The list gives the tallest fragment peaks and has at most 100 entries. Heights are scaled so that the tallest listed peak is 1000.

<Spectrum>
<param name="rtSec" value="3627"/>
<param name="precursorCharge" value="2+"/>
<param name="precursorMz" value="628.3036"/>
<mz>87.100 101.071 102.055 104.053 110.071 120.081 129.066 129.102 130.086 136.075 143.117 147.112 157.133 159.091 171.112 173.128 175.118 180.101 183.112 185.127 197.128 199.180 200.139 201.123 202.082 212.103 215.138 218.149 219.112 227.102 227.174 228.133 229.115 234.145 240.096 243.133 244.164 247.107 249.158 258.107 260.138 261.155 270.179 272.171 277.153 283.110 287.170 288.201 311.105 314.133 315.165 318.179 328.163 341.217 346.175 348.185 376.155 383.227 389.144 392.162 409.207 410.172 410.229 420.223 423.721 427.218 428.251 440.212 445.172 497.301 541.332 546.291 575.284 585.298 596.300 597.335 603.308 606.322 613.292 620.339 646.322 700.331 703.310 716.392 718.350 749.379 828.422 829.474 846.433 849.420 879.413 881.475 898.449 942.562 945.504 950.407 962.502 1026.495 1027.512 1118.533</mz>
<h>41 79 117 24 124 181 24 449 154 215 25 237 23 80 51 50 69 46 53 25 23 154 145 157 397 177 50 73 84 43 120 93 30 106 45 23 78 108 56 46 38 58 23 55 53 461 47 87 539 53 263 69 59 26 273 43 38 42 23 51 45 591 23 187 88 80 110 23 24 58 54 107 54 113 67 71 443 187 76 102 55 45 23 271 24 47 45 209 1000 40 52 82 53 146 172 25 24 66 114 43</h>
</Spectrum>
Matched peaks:
y1	147.11
y2	234.15
y3	420.22
y5	620.34
y6	749.38
y7	846.43
y7++	423.72
y8	945.50
b2	311.11
b3	410.17
y1-H2O	129.10
y1-NH3	130.09
y5-NH3	603.31
y7-H2O	828.42
b2-CH4SO	247.11
b3-CH4SO	346.18
b3-H2O	392.16
a2	283.11
p-CH4SO++	596.30
internal PES	314.13
internal PESL	427.22
internal PESLW	613.29
internal PESLWS	700.33
Imm-E	102.06
Imm-M	104.05
Imm-Y	136.08
Imm-W	159.09
Proposed sequence: M(ox)YVPESLWSK (confidence 99%)
Theoretical neutral mass: 1254.5955 Da
Share of listed intensity explained: 51%
Bond coverage: 7 of 9
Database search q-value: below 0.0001
Protein: Multifunctional fusion protein (A0A7M7LJ07)
Residues: 359-368
Species: Nasonia vitripennis

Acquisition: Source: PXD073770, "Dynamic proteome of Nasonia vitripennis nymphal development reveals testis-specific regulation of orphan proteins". organism=Nasonia vitripennis. Proteins were digested with trypsin. The mass spectrometer was Q Exactive HF.